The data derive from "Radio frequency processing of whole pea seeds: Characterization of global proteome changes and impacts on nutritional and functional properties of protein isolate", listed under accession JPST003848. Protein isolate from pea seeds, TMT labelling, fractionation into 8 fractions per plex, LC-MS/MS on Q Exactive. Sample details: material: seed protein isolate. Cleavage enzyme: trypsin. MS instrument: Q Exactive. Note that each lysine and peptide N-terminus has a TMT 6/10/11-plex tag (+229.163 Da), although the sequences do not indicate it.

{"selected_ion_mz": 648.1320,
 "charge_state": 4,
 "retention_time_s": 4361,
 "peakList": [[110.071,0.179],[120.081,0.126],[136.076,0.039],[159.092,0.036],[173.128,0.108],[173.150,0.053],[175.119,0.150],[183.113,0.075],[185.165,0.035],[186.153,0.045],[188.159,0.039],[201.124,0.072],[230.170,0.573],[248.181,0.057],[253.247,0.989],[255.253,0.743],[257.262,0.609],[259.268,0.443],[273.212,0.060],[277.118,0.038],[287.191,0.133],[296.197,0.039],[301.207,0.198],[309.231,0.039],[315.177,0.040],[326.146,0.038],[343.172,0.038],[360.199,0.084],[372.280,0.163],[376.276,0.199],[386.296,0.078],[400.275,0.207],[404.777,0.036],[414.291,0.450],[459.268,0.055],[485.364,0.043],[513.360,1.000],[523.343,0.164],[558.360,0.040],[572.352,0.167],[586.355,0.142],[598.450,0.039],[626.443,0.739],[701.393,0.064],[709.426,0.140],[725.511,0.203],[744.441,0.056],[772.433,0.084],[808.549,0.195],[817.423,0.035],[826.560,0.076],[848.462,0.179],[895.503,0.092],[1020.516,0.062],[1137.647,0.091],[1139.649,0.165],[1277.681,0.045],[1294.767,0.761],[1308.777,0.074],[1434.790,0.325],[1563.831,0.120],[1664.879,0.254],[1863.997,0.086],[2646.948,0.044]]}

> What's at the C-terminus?
It is arginine (R).

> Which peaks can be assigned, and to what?
175.12 is y1; 360.20 is y3; 459.27 is y4; 572.35 is y5; 701.39 is y6; 848.46 is y7; 1020.52 is y9; 1434.79 is y11; 1563.83 is y12; 1664.88 is y13; 301.21 is b1; 414.29 is b2; 513.36 is b3; 626.44 is b4; 725.51 is b5; 826.56 is b6; 343.17 is y3-NH3; 808.55 is b6-H2O; 273.21 is a1; 386.30 is a2; 485.36 is a3; 598.45 is a4; 120.08 is imm F; 230.17 is whole tag

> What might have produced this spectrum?
AIVIVTVTEGKGDFELVGQR (99%)

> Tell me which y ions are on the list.
y1, y3, y4, y5, y6, y7, y9, y11, y12 and y13.

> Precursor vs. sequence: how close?
By calculation the m/z is 648.1309, which means an error of +1.8 ppm.